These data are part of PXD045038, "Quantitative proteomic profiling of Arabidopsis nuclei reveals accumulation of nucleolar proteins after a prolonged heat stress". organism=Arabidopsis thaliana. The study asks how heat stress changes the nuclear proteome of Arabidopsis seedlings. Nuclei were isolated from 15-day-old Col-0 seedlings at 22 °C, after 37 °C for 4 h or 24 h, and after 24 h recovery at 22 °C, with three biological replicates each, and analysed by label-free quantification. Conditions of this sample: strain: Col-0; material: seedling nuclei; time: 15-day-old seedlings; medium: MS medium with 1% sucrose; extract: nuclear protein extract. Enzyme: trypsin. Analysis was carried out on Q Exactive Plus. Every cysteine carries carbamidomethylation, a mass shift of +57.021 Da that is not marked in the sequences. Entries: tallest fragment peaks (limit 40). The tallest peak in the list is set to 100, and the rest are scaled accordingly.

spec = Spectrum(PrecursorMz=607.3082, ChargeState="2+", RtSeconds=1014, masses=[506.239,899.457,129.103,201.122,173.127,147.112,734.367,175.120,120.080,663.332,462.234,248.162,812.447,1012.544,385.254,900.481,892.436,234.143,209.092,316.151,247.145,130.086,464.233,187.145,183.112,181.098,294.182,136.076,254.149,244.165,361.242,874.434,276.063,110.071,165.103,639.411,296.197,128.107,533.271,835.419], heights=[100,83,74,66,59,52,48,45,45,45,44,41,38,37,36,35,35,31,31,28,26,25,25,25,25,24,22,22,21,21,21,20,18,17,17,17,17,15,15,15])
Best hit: [Gln->pyro-Glu]-QPIGTAAQTESK
Chance of being right: 99%
Mods: cyclisation to pyroglutamate on the N-terminus | Elemental formula: C51H84N14O20 | Calculated mass: 1212.5986 Da | Mass error: +2.6 ppm | Intensity explained: 37% | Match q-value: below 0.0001 | Protein match: Probable aquaporin PIP1-5 (PIP1-5, Q8LAA6)
Matched peaks:
129.103 → y(1)-H2O
130.086 → y(1)-NH3
147.112 → y(1)
181.098 → a(2)
209.092 → b(2)
234.143 → y(2)
294.182 → a(3)
462.234 → b(5)-H2O
464.233 → y(4)
533.271 → b(6)-H2O
663.332 → y(6)
734.367 → y(7)
835.419 → y(8)
874.434 → y(9)-H2O
892.436 → y(9)